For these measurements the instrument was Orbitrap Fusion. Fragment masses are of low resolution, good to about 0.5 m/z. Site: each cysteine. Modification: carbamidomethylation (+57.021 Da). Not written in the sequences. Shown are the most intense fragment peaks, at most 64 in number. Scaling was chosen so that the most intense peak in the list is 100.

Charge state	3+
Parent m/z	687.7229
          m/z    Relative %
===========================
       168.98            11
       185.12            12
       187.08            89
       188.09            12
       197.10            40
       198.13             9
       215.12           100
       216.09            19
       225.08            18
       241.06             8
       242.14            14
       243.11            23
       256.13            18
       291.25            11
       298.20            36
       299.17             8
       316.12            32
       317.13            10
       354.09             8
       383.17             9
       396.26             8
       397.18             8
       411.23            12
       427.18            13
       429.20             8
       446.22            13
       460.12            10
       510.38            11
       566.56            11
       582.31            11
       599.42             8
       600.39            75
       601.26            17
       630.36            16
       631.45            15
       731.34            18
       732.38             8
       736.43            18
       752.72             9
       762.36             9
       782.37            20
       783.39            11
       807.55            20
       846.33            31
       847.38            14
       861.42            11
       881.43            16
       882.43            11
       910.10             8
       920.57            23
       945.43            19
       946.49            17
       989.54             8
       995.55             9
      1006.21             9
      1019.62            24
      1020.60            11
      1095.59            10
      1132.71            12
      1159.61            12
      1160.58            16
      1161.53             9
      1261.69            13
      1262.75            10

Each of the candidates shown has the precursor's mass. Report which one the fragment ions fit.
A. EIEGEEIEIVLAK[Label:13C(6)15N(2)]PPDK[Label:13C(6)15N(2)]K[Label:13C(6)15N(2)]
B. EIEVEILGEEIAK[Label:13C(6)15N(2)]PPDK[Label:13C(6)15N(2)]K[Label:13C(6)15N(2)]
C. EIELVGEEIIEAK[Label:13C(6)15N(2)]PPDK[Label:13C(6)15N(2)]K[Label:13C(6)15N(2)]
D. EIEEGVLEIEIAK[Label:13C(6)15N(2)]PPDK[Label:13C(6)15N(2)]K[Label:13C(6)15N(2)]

A, sequence EIEGEEIEIVLAK[Label:13C(6)15N(2)]PPDK[Label:13C(6)15N(2)]K[Label:13C(6)15N(2)]. Matches (b and y ions) = 16 for A, 8 for B, 8 for C and 10 for D.

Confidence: confident
Ions assigned: 215.12 [a2], 225.08 [b2-H2O], 243.11 [b2], 291.25 [y2], 354.09 [b3-H2O], 411.23 [b4-H2O], 429.20 [b4], 510.38 [y9++], 582.31 [y5-H2O], 600.39 [y5], 601.26 [y5 isotope], 731.34 [b13++], 736.43 [y6], 752.72 [y13++], 782.37 [b7-H2O], 783.39 [b7-H2O isotope], 807.55 [y7], 910.10 [y16++], 920.57 [y8], 1019.62 [y9], 1020.60 [y9 isotope], 1132.71 [y10], 1261.69 [y11], 1262.75 [y11 isotope]